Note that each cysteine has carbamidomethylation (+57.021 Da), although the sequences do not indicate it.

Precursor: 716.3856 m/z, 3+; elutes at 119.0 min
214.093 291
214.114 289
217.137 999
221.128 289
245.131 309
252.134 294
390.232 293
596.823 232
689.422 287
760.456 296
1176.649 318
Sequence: MLAELAVNEPATFASLVATAK, probability 90%
Chemical formula: C96H159N23O30S; Bonds covered: 5 of 20; Precursor neutral mass: 2146.135 Da; Order taken from the database: M1-L2, A3-E9, P10-F13, S15-V17, A18-K21
Annotation: 217.14 = a2; 1176.65 = y12; 245.13 = b2; 760.46 = y8; 390.23 = y4; 689.42 = y7

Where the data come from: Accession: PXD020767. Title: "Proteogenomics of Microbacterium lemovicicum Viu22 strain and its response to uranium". Taxonomy: Microbacterium sp. LEw-1055. Sample details: strain: Viu22. Proteins were proteolysed with trypsin. Spectra from Q Exactive HF.